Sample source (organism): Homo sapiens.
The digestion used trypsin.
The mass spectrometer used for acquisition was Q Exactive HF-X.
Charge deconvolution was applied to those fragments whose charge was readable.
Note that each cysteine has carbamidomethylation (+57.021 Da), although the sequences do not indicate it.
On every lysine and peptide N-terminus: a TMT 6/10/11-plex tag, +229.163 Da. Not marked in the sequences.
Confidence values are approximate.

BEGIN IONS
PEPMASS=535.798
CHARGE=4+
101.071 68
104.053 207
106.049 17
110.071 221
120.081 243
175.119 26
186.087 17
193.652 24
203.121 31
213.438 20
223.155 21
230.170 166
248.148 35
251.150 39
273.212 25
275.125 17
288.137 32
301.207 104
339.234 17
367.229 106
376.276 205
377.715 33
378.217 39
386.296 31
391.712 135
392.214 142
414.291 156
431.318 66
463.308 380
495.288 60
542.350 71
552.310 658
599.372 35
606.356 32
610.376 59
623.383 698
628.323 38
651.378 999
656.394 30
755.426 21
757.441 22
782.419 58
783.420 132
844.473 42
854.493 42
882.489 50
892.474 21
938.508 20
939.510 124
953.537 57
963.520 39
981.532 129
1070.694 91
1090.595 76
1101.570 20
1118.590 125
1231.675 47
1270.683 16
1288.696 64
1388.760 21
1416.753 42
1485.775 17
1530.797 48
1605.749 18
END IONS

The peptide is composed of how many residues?
16 residues.

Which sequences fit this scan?
AIQGGTSHHLGQNFSK
Probability correct: 99%

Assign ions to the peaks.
{"y1": 376.276, "y2": 463.308, "y3": 610.376, "b1": 301.207, "b2": 414.291, "b3": 542.350, "b4": 599.372, "b5": 656.394, "b6": 757.441, "b7": 844.473, "b8": 981.532, "b9": 1118.590, "b10": 1231.675, "b11": 1288.696, "b12": 1416.753, "b13": 1530.797, "y2-H2O²⁺": 223.155, "y6-NH3": 892.474, "b8-H2O": 963.520, "b9-NH3": 1101.570, "b11-H2O": 1270.683, "a1": 273.212, "a2": 386.296, "a8": 953.537, "a9": 1090.595, "a12": 1388.760, "Imm-Q": 101.071, "Imm-H": 110.071, "Imm-F": 120.081, "cleaved tag": 230.170}

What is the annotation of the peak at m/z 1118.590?
You are looking at b9 at m/z 1118.590, which corresponds to the first 9 residues (AIQGGTSHH), charge 1+.